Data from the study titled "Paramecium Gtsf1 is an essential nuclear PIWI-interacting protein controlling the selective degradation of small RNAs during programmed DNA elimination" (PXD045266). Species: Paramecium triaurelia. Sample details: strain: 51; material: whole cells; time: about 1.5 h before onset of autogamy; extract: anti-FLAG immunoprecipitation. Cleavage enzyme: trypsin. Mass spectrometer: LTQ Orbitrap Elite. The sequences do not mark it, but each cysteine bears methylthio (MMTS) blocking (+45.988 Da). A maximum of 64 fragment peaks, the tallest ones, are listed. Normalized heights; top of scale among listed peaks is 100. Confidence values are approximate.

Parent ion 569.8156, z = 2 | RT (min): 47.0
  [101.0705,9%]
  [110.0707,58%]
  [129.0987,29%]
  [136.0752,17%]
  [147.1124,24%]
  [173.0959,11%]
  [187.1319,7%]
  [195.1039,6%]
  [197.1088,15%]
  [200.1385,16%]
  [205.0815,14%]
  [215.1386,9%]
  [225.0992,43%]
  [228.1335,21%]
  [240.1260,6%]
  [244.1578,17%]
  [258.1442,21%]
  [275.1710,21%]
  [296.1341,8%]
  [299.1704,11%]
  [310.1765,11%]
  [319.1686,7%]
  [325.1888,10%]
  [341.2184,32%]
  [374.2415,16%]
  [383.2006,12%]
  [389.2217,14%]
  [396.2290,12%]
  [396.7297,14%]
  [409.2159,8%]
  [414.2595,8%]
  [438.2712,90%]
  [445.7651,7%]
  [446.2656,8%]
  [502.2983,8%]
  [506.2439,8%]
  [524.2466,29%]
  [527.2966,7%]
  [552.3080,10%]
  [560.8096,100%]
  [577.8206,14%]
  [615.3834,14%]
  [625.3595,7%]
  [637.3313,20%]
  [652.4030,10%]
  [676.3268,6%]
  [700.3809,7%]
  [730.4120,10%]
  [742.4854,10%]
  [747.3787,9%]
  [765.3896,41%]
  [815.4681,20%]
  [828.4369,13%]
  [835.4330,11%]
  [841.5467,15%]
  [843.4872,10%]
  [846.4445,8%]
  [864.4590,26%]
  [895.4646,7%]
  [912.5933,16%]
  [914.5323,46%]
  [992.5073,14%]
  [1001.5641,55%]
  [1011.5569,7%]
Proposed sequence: HSALDIQVQK [tentative, 40%] or HASLDIQVQK [speculative, 35%]
The order of two neighbouring residues is in doubt.
Observed mass: 1137.617 Da
Peak labels, taking the likeliest candidate: y1 147.1124; y2 275.1710; y3 374.2415; y4 502.2983; y5 615.3834; y6 730.4120; y7 843.4872; y8 914.5323; y9 1001.5641; b2 225.0992; b3 296.1341; b4 409.2159; b5 524.2466; b6 637.3313; b6++ 319.1686; b7 765.3896; b7++ 383.2006; b8 864.4590; b9 992.5073; y2-NH3 258.1442; b5-H2O 506.2439; b7-H2O 747.3787; b8-H2O 846.4445; parent-H2O++ 560.8096; QV-CO internal 200.1385; QV internal 228.1335; IQV internal 341.2184; imm Q 101.0705; imm H 110.0707